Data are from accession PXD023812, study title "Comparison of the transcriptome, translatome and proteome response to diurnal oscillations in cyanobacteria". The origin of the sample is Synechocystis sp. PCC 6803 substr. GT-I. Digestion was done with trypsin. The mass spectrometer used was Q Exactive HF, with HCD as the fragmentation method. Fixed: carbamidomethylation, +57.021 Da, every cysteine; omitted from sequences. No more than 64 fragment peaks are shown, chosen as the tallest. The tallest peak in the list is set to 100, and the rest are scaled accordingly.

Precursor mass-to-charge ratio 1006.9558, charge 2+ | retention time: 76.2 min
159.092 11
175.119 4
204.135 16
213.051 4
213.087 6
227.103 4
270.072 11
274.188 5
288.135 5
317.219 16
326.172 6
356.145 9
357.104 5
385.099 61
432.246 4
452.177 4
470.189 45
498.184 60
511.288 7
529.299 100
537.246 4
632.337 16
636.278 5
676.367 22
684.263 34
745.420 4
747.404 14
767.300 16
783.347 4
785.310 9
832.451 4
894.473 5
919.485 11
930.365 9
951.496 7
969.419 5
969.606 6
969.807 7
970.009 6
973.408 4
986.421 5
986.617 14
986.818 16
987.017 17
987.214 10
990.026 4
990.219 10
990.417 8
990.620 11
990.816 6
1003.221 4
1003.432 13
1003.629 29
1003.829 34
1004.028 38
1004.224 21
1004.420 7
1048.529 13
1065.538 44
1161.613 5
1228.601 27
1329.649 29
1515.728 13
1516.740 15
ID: DN[Ammonia-loss]GDIWTYGGGFAFPDLGK
Conf.: likely
Neutral mass: 2011.897 Da
Fragment annotation: 529.299 y5, 385.099 b4, 498.184 b5, 470.189 a5, 1065.538 y11, 684.263 b6, 1329.649 y13, 1228.601 y12, 676.367 y6, 204.135 y2, 317.219 y3, 767.300 b7-H2O, 1516.740 y14+i, 747.404 y7, 1515.728 y14, 159.092 Imm-W, 270.072 b3, 785.310 b7, 930.365 b8-H2O, 511.288 y5-H2O, 951.496 y9, 326.172 PDL internal, 213.087 PD internal, 288.135 WT internal, 894.473 y8, 357.104 a4, 432.246 y4, 213.051 b2